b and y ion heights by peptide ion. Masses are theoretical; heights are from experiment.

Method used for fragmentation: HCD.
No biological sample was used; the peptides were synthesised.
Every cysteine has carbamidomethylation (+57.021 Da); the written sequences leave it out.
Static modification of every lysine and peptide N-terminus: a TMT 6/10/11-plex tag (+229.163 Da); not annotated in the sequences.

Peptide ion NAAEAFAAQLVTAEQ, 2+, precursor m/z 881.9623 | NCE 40
1216.652 = 2.0 = b10; 1103.568 = 13.0 = b9; 975.510 = 24.0 = b8; 904.473 = 33.0 = b7; 833.435 = 45.0 = b6; 686.367 = 100.0 = b5; 615.330 = 44.0 = b4; 486.287 = 15.0 = b3; 448.204 = 1.0 = y4; 415.250 = 13.0 = b2
347.156 = 1.0 = y3; 276.119 = 3.0 = y2; 147.076 = 17.0 = y1

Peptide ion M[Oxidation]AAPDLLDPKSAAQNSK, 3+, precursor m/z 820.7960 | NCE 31
1388.826 = 1.0 = y9; 1072.555 = 22.0 = b8; 1042.591 = 3.0 = y16(2+); 1007.073 = 2.0 = y15(2+); 971.554 = 7.0 = y14(2+); 934.516 = 2.0 = y7; 865.514 = 5.0 = y12(2+); 847.484 = 1.0 = y6; 776.446 = 2.0 = y5; 763.936 = 1.0 = b10(2+)
752.430 = 2.0 = y10(2+); 731.360 = 3.0 = b5; 705.409 = 1.0 = y4; 694.917 = 100.0 = y9(2+); 577.351 = 1.0 = y3; 519.280 = 5.0 = b3; 448.243 = 2.0 = b2; 377.206 = 2.0 = b1

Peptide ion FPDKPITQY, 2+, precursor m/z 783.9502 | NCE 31
1257.761 = 3.0 = b7; 1190.662 = 95.0 = y8; 1156.713 = 8.0 = b6; 1093.609 = 4.0 = y7; 1043.629 = 2.0 = b5; 978.582 = 71.0 = y6; 946.576 = 11.0 = b4; 693.413 = 61.0 = b8(2+); 629.384 = 36.0 = b7(2+); 621.324 = 13.0 = y5
595.835 = 6.0 = y8(2+); 589.318 = 89.0 = b3; 578.860 = 46.0 = b6(2+); 522.318 = 8.0 = b5(2+); 474.291 = 13.0 = b2; 473.792 = 25.0 = b4(2+); 411.187 = 3.0 = y3; 377.239 = 100.0 = b1; 310.140 = 3.0 = y2; 182.081 = 2.0 = y1

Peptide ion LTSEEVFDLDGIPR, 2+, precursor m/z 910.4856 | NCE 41
1477.717 = 2.0 = y13; 1435.715 = 1.0 = b11; 1378.694 = 2.0 = b10; 1376.669 = 2.0 = y12; 1160.595 = 2.0 = y10; 1150.583 = 9.0 = b8; 1035.556 = 2.0 = b7; 1031.552 = 3.0 = y9; 932.484 = 2.0 = y8; 888.488 = 11.0 = b6
789.419 = 26.0 = b5; 785.415 = 2.0 = y7; 670.388 = 23.0 = y6; 660.377 = 13.0 = b4; 557.304 = 3.0 = y5; 531.334 = 6.0 = b3; 444.302 = 10.0 = b2; 442.277 = 100.0 = y4; 385.256 = 3.0 = y3; 343.254 = 24.0 = b1
272.172 = 32.0 = y2; 175.119 = 17.0 = y1

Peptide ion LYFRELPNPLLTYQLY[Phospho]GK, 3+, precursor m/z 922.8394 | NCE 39
1585.930 = 1.0 = b11; 1472.846 = 2.0 = b10; 1294.665 = 6.0 = y8; 1262.709 = 16.0 = b8; 1181.581 = 14.0 = y7; 1167.610 = 1.0 = b16(2+); 1148.667 = 1.0 = b7; 1080.533 = 14.0 = y6; 1051.614 = 6.0 = b6; 1046.096 = 4.0 = b15(2+)
989.554 = 12.0 = b14(2+); 938.530 = 5.0 = b5; 925.524 = 7.0 = b13(2+); 843.993 = 29.0 = b12(2+); 809.487 = 3.0 = b4; 793.469 = 59.0 = b11(2+); 789.411 = 54.0 = y4; 736.927 = 100.0 = b10(2+); 680.385 = 90.0 = b9(2+); 676.327 = 62.0 = y3
653.386 = 5.0 = b3; 631.858 = 77.0 = b8(2+); 574.837 = 12.0 = b7(2+); 540.770 = 2.0 = y6(2+); 526.311 = 17.0 = b6(2+); 469.768 = 16.0 = b5(2+); 459.238 = 2.0 = y5(2+); 433.297 = 80.0 = y2; 395.209 = 12.0 = y4(2+); 376.276 = 34.0 = y1
343.254 = 24.0 = b1; 338.667 = 5.0 = y3(2+)

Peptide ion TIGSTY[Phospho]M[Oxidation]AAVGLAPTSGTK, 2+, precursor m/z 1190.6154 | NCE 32
1691.828 = 1.0 = y14; 1561.753 = 13.0 = b13; 1490.716 = 8.0 = b12; 1377.632 = 3.0 = b11; 1320.611 = 14.0 = b10; 1301.763 = 7.0 = y12; 1230.725 = 10.0 = y11; 1221.542 = 11.0 = b9; 1159.688 = 17.0 = y10; 1079.468 = 4.0 = b7
1060.620 = 51.0 = y9; 1003.599 = 8.0 = y8; 932.433 = 6.0 = b6; 890.514 = 42.0 = y7; 819.477 = 100.0 = y6; 722.425 = 3.0 = y5; 689.403 = 7.0 = b5; 621.377 = 14.0 = y4; 588.355 = 9.0 = b4; 534.345 = 15.0 = y3
501.323 = 14.0 = b3; 477.323 = 7.0 = y2; 444.302 = 28.0 = b2; 376.276 = 21.0 = y1; 331.218 = 18.0 = b1

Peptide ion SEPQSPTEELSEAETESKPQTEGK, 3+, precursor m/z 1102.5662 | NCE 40
1332.789 = 10.0 = y8; 1214.574 = 18.0 = b9; 1085.531 = 14.0 = b8; 990.020 = 6.0 = y14(2+); 956.489 = 6.0 = b7; 888.499 = 100.0 = y6; 791.446 = 10.0 = y5; 781.943 = 8.0 = y10(2+); 758.388 = 47.0 = b5; 671.356 = 43.0 = b4
666.898 = 5.0 = y8(2+); 663.387 = 23.0 = y4; 623.382 = 6.0 = y7(2+); 562.340 = 15.0 = y3; 543.298 = 11.0 = b3; 446.245 = 91.0 = b2; 433.297 = 38.0 = y2; 376.276 = 32.0 = y1; 317.202 = 35.0 = b1

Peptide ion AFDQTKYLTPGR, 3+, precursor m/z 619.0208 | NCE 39
792.409 = 18.0 = b5; 777.927 = 5.0 = y11(2+); 763.935 = 4.0 = b9(2+); 713.411 = 9.0 = b8(2+); 706.388 = 22.0 = y6; 691.361 = 20.0 = b4; 656.869 = 27.0 = b7(2+); 646.880 = 10.0 = y9(2+); 582.851 = 4.0 = y8(2+); 575.337 = 48.0 = b6(2+)
563.303 = 100.0 = b3; 543.325 = 15.0 = y5; 532.327 = 4.0 = y7(2+); 448.276 = 27.0 = b2; 430.241 = 21.0 = y4; 329.193 = 57.0 = y3; 301.207 = 58.0 = b1; 232.140 = 7.0 = y2; 175.119 = 76.0 = y1

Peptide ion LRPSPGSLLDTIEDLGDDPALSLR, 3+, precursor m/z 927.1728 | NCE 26
1723.943 = 1.0 = b14; 1629.797 = 3.0 = y15; 1514.770 = 10.0 = y14; 1479.873 = 2.0 = b12; 1413.722 = 5.0 = y13; 1366.789 = 2.0 = b11; 1300.638 = 28.0 = y12; 1265.741 = 4.0 = b10; 1246.658 = 2.0 = b22(2+); 1203.142 = 10.0 = b21(2+)
1171.595 = 21.0 = y11; 1150.715 = 2.0 = b9; 1146.600 = 6.0 = b20(2+); 1141.082 = 2.0 = y22(2+); 1062.555 = 90.0 = b18(2+); 1056.568 = 22.0 = y10; 1049.039 = 1.0 = y20(2+); 1037.630 = 2.0 = b8; 1005.041 = 29.0 = b17(2+); 947.528 = 21.0 = b16(2+)
943.484 = 55.0 = y9; 924.546 = 1.0 = b7; 919.017 = 70.0 = b15(2+); 886.463 = 12.0 = y8; 862.475 = 100.0 = b14(2+); 804.962 = 49.0 = b13(2+); 771.436 = 18.0 = y7; 757.888 = 1.0 = y14(2+); 740.440 = 53.0 = b12(2+); 707.365 = 2.0 = y13(2+)
683.898 = 40.0 = b11(2+); 656.409 = 73.0 = y6; 650.823 = 2.0 = y12(2+); 633.374 = 57.0 = b10(2+); 575.861 = 16.0 = b9(2+); 559.356 = 1.0 = y5; 528.788 = 2.0 = y10(2+); 519.319 = 5.0 = b8(2+); 499.355 = 2.0 = b2; 488.319 = 3.0 = y4
375.235 = 10.0 = y3; 288.203 = 3.0 = y2; 175.119 = 4.0 = y1

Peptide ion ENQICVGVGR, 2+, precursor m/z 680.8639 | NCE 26
1186.609 = 55.0 = b9; 1129.587 = 57.0 = b8; 1030.519 = 53.0 = b7; 1002.515 = 100.0 = y9; 973.497 = 73.0 = b6; 888.472 = 28.0 = y8; 874.429 = 51.0 = b5; 760.413 = 38.0 = y7; 714.398 = 68.0 = b4; 647.329 = 43.0 = y6
601.314 = 50.0 = b3; 487.299 = 15.0 = y5; 473.256 = 35.0 = b2; 388.230 = 34.0 = y4; 359.213 = 82.0 = b1; 232.140 = 21.0 = y2; 175.119 = 49.0 = y1

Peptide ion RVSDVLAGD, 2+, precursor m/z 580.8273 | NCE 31
970.588 = 8.0 = b7; 899.551 = 18.0 = b6; 786.467 = 14.0 = b5; 687.399 = 14.0 = b4; 514.309 = 51.0 = b8(2+); 485.798 = 100.0 = b7(2+); 474.256 = 2.0 = y5; 450.279 = 73.0 = b6(2+); 393.737 = 25.0 = b5(2+); 386.271 = 2.0 = b1
375.187 = 3.0 = y4; 344.203 = 64.0 = b4(2+); 262.103 = 16.0 = y3; 191.066 = 19.0 = y2; 134.045 = 11.0 = y1

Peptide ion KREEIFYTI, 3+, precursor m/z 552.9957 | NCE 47
1114.698 = 1.0 = b5; 1001.614 = 4.0 = b4; 712.919 = 1.0 = b7(2+); 631.387 = 11.0 = b6(2+); 587.428 = 2.0 = b1; 557.853 = 26.0 = b5(2+); 501.311 = 100.0 = b4(2+); 436.790 = 16.0 = b3(2+); 372.268 = 5.0 = b2(2+); 294.218 = 2.0 = b1(2+)
233.150 = 16.0 = y2; 132.102 = 24.0 = y1

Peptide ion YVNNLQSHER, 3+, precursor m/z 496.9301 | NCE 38
997.481 = 1.0 = y8; 961.530 = 1.0 = b6; 883.438 = 3.0 = y7; 833.472 = 11.0 = b5; 769.395 = 10.0 = y6; 720.388 = 97.0 = b4; 657.836 = 1.0 = b9(2+); 656.311 = 76.0 = y5; 606.345 = 100.0 = b3; 528.253 = 95.0 = y4
492.302 = 59.0 = b2; 442.223 = 4.0 = y7(2+); 441.220 = 23.0 = y3; 393.234 = 74.0 = b1; 385.201 = 2.0 = y6(2+); 328.659 = 1.0 = y5(2+); 304.162 = 19.0 = y2; 264.630 = 9.0 = y4(2+); 221.114 = 12.0 = y3(2+); 175.119 = 46.0 = y1